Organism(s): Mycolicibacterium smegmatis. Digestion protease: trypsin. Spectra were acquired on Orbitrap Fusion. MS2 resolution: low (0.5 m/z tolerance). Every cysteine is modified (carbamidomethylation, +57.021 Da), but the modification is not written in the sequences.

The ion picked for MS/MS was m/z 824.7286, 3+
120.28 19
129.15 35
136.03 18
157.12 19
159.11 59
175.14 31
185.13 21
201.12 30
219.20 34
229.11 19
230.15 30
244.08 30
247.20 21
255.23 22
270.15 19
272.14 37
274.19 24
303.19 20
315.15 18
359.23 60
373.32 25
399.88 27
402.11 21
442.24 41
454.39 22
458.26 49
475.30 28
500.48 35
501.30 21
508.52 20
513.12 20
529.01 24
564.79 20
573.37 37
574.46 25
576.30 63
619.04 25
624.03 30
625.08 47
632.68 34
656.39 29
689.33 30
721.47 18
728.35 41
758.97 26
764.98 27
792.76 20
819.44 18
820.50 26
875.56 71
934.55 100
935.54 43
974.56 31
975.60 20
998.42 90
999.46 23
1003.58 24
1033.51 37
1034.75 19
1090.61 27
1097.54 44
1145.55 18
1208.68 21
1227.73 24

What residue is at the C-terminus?
Arginine, written R.

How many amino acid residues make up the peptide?
It has 22 residues.

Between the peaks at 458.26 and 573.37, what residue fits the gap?
It works out to 115.11, which fits aspartate (D) (residue mass 115.03).

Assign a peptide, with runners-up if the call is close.
KKGGEVEFVSADQVDYM[Oxidation]DVSPR
Chance of being right: 0.99

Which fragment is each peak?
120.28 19 ?
129.15 35 b_2++
136.03 18 Y immonium
157.12 19 y_1-H2O
159.11 59 ?
175.14 31 y_1
185.13 21 ?
201.12 30 ?
219.20 34 ?
229.11 19 ?
230.15 30 ?
244.08 30 ?
247.20 21 ?
255.23 22 y_2-NH3
270.15 19 ?
272.14 37 y_2
274.19 24 ?
303.19 20 ?
315.15 18 ?
359.23 60 y_3
373.32 25 ?
399.88 27 ?
402.11 21 ?
442.24 41 y_7++
454.39 22 ?
458.26 49 y_4
475.30 28 ?
500.48 35 ?
501.30 21 ?
508.52 20 ?
513.12 20 ?
529.01 24 ?
564.79 20 ?
573.37 37 y_5
574.46 25 ?
576.30 63 ?
619.04 25 ?
624.03 30 ?
625.08 47 ?
632.68 34 ?
656.39 29 ?
689.33 30 ?
721.47 18 ?
728.35 41 b_7
758.97 26 ?
764.98 27 ?
792.76 20 ?
819.44 18 ?
820.50 26 ?
875.56 71 b_8
934.55 100 ?
935.54 43 ?
974.56 31 b_9
975.60 20 b_9 isotope
998.42 90 y_8
999.46 23 y_8 isotope
1003.58 24 ?
1033.51 37 ?
1034.75 19 ?
1090.61 27 ?
1097.54 44 y_9
1145.55 18 ?
1208.68 21 ?
1227.73 24 ?

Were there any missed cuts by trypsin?
The chain stayed uncut after K1 and K2, which makes 2.